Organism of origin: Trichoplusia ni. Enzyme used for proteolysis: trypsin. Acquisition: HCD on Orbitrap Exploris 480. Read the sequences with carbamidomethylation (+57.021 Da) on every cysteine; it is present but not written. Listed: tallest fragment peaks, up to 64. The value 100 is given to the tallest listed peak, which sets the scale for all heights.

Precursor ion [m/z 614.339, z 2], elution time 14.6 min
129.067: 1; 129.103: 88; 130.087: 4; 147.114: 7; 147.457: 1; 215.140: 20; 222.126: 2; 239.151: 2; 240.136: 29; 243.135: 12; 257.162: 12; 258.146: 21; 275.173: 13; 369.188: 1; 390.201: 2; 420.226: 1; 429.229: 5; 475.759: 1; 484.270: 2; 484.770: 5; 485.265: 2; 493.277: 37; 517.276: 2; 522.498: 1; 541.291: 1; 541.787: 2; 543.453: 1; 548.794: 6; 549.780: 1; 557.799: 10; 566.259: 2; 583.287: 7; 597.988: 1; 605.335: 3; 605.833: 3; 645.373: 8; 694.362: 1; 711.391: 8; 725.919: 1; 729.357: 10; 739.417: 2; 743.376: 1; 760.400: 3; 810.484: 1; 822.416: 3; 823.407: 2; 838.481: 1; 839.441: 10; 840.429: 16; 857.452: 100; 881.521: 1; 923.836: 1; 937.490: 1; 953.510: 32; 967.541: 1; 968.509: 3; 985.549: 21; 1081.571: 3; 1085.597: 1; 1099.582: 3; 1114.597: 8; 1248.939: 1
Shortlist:
#1 IEKPDRVDQK 99%
Modified residues: none
Theoretical neutral mass: 1226.6619 Da
Protein's organism: Trichoplusia ni
Precursor neutral mass: 1226.663 Da
Stretches of unproven order: none
Peak labels: {"857.452": "y7", "129.103": "y1-18", "493.277": "y8^2", "953.510": "b8", "258.146": "y2-17", "985.549": "y8", "215.140": "a2", "840.429": "y7-17", "275.173": "y2", "243.135": "b2", "257.162": "y2-18", "839.441": "y7-18", "557.799": "y9^2", "1114.597": "y9", "645.373": "y5", "583.287": "int PDRVD", "147.114": "y1", "548.794": "y9-18^2", "429.229": "y7^2", "484.770": "y8-17^2", "130.087": "y1-17", "605.833": "prec-17^2", "1081.571": "b9", "760.400": "y6", "605.335": "prec-18^2", "484.270": "y8-18^2", "390.201": "y3", "541.787": "b9^2 M+1", "739.417": "b6", "541.291": "b9^2", "810.484": "a7", "743.376": "y6-17", "369.188": "int PDR", "967.541": "y8-18", "420.226": "y7-18^2", "838.481": "b7"}